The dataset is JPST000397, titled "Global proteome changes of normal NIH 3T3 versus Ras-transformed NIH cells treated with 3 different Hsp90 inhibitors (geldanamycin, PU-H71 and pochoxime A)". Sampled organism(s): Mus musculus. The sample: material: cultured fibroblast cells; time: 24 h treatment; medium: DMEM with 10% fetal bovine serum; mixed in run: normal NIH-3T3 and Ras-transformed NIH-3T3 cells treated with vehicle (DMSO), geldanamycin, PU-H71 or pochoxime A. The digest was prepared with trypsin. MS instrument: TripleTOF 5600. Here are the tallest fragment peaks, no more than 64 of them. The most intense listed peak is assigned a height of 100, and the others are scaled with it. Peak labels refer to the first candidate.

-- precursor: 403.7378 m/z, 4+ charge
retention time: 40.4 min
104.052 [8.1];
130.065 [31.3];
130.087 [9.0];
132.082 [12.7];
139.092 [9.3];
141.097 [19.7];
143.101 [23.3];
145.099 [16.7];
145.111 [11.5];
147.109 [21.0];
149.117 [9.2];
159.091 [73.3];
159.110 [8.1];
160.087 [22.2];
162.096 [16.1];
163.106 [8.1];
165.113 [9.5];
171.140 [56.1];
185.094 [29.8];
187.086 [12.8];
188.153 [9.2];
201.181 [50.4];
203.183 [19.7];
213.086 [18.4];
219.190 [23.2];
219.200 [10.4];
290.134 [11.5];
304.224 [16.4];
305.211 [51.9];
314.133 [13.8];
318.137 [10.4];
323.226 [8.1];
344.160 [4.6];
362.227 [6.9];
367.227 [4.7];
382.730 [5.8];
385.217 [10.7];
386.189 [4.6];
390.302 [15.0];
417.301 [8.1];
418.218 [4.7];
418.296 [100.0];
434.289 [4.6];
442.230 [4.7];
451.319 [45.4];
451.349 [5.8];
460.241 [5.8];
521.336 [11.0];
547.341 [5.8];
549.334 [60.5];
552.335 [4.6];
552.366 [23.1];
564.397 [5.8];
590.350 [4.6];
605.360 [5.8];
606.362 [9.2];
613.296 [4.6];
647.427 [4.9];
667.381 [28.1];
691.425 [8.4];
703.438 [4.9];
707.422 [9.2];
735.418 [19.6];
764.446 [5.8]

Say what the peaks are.
- imm(M), 104.052
- imm(W), 159.091
- cleaved tag, 305.211
- PDT internal, 314.133
- y4^2, 382.730
- a1, 390.302
- b1, 418.296
- y1-NH3, 434.289
- y1, 451.319
- a2, 521.336
- b2, 549.334
- y2, 552.366
- a3, 707.422
- b3, 735.418
- y4, 764.446

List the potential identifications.
[iTRAQ8plex]-LMWIPDTK[iTRAQ8plex] (almost certain)

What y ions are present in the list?
y1, y2 and y4.

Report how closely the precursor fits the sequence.
The theoretical m/z is 403.7402, which gives an error of -5.9 ppm.